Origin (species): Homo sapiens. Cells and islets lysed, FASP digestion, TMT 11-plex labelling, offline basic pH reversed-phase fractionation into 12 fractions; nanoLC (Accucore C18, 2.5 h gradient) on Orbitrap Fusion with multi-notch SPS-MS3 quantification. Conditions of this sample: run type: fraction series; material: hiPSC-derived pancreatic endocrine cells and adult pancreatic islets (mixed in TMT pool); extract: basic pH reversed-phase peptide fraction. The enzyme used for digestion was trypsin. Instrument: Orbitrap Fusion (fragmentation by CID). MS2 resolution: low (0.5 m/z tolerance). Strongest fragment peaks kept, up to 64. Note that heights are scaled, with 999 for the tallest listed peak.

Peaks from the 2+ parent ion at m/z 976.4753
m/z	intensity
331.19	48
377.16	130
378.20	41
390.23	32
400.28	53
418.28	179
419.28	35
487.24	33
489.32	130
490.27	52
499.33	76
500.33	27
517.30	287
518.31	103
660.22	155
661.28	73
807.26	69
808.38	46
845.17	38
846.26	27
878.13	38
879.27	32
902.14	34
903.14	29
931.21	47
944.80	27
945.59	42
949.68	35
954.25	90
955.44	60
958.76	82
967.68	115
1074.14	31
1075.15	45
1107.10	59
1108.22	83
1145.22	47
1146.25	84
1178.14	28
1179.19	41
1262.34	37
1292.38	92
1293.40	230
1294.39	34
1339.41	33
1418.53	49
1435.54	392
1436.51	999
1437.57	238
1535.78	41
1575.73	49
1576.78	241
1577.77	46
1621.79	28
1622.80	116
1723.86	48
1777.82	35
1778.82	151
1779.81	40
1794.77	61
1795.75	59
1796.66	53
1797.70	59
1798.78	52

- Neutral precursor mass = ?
  1950.936 Da, obtained as 2 × (m/z − 1.00728).

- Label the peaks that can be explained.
  377.16: y3+ +SDR; 660.22: y6+ +PAD; 807.26: y7+ +F; 1435.54: y14+; 1621.79: y16+ +SV; 331.19: b1+ +[+229.1629]-T; 418.28: b2+ +S; 517.30: b3+ +V; 1575.73: b14+; 1777.82: b16+ +SD; 1418.53: y14-NH3+; 400.28: b2-H2O+; 499.33: b3-H2O+; 390.23: a2+; 489.32: a3+; 967.68: precursor-H2O++; 378.20: y3+ isotope; 419.28: b2+ isotope; 500.33: b3-H2O+ isotope; 518.31: b3+ isotope; 661.28: y6+ isotope; 808.38: y7+ isotope

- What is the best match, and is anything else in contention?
  [+229.1629]-TSVPC[+57.0215]AGATAFPADSDR (near certain, 99%)

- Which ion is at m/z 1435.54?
  m/z 1435.54 corresponds to y14+, i.e. the last 14 residues (PCAGATAFPADSDR), charge 1+.